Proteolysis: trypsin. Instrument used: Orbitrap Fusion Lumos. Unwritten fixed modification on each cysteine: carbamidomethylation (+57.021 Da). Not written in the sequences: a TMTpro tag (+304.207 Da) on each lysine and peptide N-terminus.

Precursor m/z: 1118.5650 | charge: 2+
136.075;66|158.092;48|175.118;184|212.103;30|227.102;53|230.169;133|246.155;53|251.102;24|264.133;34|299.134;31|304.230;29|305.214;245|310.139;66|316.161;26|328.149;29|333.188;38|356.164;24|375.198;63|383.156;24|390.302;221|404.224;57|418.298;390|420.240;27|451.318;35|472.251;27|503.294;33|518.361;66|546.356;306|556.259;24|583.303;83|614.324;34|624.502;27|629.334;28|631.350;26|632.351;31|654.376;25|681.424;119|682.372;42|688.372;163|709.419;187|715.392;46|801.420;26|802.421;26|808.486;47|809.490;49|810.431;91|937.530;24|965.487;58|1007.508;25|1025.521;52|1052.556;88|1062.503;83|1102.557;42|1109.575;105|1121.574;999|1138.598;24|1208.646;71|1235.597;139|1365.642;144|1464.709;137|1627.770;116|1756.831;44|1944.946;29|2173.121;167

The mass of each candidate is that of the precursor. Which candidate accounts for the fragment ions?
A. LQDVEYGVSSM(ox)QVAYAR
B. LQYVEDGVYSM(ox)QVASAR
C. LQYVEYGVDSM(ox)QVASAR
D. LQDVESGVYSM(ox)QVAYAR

LQYVEDGVYSM(ox)QVASAR, choice B. Number of matched b and y ions: 7 for A, 14 for B, 11 for C and 4 for D.

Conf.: confident
Explained peaks: imm(Y) 136.08 | y1-17 158.09 | y1 175.12 | y2 246.16 | intact tag 305.21 | y3-17 316.16 | y3 333.19 | a1 390.30 | y4 404.22 | b1 418.30 | y5 503.29 | a2 518.36 | b2 546.36 | y6-17 614.32 | y6 631.35 | a3 681.42 | b3 709.42 | y8-64 801.42 | y8-64+i 802.42 | b4 808.49 | b4+i 809.49 | b5 937.53 | b6 1052.56 | b7 1109.58 | b8 1208.65 | y12-64 1235.60